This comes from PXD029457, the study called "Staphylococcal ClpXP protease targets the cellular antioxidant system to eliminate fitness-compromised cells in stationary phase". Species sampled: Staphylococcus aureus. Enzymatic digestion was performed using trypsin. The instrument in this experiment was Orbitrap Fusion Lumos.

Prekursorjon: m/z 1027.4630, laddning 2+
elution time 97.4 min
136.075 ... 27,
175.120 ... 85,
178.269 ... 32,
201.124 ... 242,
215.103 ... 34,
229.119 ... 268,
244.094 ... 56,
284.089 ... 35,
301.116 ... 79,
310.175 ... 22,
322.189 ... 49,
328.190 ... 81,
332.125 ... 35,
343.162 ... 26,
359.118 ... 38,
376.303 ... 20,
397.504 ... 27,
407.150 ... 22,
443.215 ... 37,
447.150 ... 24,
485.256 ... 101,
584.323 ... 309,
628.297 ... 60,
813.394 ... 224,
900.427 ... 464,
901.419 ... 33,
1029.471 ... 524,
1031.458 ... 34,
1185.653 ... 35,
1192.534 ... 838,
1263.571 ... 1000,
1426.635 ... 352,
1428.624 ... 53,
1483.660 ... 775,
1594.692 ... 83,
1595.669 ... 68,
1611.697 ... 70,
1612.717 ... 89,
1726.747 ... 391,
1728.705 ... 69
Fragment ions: 175.120 [y1], 322.189 [y2], 485.256 [y3], 584.323 [y4], 813.394 [y7], 900.427 [y8], 1029.471 [y9], 1192.534 [y10], 1263.571 [y11], 1426.635 [y12], 1483.660 [y13], 1726.747 [y15], 229.119 [b2], 328.190 [b3], 443.215 [b4], 628.297 [b6], 1594.692 [y14-NH3], 310.175 [b3-H2O], 201.124 [a2], 215.103 [int. VD], 244.094 [int. DQ], 301.116 [int. DQG], 343.162 [int. VDQ], 136.075 [imm(Y)]
Likeliest peptide: DLVDQGYAYESGGDVYFR
Reliability: very strong
Other candidates: none
PTMs: none; Theoretical neutral mass: 2052.9065 Da; Precursor mass error: +2.4 ppm; Matched intensity: 90%; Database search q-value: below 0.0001; Source protein: Cysteine--tRNA ligase (cysS, Q932G0); Protein positions: 127-144; Taxon: Staphylococcus aureus